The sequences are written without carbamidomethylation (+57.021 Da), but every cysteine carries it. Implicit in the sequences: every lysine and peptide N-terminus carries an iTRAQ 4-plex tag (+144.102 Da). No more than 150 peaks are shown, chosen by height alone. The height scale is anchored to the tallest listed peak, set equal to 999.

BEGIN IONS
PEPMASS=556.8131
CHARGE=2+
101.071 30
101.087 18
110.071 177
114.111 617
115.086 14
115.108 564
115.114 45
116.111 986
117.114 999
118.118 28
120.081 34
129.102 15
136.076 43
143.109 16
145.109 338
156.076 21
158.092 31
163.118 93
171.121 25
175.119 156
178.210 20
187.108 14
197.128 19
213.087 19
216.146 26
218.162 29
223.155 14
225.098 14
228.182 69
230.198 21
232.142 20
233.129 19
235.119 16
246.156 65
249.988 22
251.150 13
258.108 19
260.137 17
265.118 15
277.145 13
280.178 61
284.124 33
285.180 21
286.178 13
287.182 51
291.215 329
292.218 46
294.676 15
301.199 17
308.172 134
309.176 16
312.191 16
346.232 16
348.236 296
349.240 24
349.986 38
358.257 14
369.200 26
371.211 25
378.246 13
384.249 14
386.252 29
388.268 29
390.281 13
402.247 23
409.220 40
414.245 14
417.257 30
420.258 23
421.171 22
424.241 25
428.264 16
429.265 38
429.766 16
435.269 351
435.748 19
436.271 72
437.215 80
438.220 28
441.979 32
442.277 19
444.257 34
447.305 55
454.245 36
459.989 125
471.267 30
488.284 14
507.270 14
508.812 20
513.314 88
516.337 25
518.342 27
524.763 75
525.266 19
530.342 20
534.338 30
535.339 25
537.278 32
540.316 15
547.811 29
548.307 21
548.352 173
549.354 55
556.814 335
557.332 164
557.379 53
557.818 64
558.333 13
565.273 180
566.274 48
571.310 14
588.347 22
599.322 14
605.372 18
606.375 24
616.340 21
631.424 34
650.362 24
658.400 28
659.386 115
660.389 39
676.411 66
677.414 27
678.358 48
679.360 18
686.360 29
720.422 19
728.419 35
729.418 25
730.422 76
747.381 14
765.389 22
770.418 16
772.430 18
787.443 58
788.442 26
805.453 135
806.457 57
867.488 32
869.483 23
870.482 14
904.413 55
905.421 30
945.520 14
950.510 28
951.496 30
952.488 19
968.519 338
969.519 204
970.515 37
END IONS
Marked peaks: 291.215 y1, 348.236 y2, 435.269 y3, 548.352 y4, 676.411 y5, 805.453 y6, 308.172 b1, 437.215 b2, 565.273 b3, 678.358 b4, 765.389 b5, 417.257 y3-H2O, 530.342 y4-H2O, 658.400 y5-H2O, 659.386 y5-NH3, 787.443 y6-H2O, 747.381 b5-H2O, 280.178 a1, 409.220 a2, 537.278 a3, 650.362 a4, 547.811 prec-H2O(2+), 556.814 prec(2+), 258.108 int. EQ, 101.071 immonium Q, 136.076 immonium Y, 145.109 whole tag, 114.111 reporter, 115.108 reporter, 115.114 reporter, 116.111 reporter, 117.114 reporter, 118.118 reporter M+1, 292.218 y1 M+1, 309.176 b1 M+1, 349.240 y2 M+1, 436.271 y3 M+1, 438.220 b2 M+1, 549.354 y4 M+1, 566.274 b3 M+1, 660.389 y5-NH3 M+1, 677.414 y5 M+1, 679.360 b4 M+1, 788.442 y6-H2O M+1, 806.457 y6 M+1
Top candidate: YEQLSGK
Conf.: near certain, 99%
Modified residues: only the fixed ones
Chemical formula: C44[13C]6H81N11[15N]2O15
Theoretical neutral mass: 1111.6117 Da
Share of listed intensity explained: 64%
Backbone bonds with an ion: 6 of 6
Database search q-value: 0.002
Protein's organism: Mus musculus
Precursor neutral mass: 1111.612 Da
Peptide ends: one end was not made by the enzyme
Residues the ladder does not order: none

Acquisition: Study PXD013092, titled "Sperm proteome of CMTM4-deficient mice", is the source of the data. Taxonomy: Mus musculus. The sample: material: sperm; itraq mix: Cmtm4 knockout and wild type. enzyme=trypsin. Spectrometer: Q Exactive.